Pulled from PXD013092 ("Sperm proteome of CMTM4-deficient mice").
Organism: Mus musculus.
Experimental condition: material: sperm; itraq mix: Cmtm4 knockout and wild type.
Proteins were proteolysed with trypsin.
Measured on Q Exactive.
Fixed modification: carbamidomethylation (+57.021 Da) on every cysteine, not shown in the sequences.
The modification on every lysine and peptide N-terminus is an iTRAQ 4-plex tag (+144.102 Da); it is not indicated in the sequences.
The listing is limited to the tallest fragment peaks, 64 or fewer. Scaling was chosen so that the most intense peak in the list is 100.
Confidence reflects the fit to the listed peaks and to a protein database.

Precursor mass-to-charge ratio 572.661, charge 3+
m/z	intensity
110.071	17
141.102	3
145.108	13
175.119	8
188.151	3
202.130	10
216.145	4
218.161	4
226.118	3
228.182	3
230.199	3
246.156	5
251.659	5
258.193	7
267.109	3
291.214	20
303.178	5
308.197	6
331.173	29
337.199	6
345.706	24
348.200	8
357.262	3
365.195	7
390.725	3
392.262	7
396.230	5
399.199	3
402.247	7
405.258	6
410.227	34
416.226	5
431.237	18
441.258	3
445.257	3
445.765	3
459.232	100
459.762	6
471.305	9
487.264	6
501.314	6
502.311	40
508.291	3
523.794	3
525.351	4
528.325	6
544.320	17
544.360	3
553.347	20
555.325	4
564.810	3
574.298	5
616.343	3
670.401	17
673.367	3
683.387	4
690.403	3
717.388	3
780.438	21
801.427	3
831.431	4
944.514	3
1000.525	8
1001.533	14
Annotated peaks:
291.214 y1
405.258 y2
502.311 y3
251.659 y3^2+
670.401 y5
246.156 b1
553.347 b4
690.403 b5
345.706 b5^2+
410.227 b6^2+
459.762 b7^2+
523.794 b8^2+
218.161 a1
525.351 a4
308.197 internal PPI
445.257 internal PPIH
574.298 internal PPIHE
673.367 internal PPIHEV
110.071 immonium H
145.108 tag ion
Match: TPPIHEVQPAPNK - high
Mods: only the fixed ones | Molecular formula: C72[13C]6H126N20[15N]2O21 | Intensity explained: 39% | Bond coverage: 9 of 12 | Protein's organism: Mus musculus | Observed mass: 1714.961 Da | Termini: one end was not made by the enzyme | Stretches of unproven order: P2-I4, P9-A10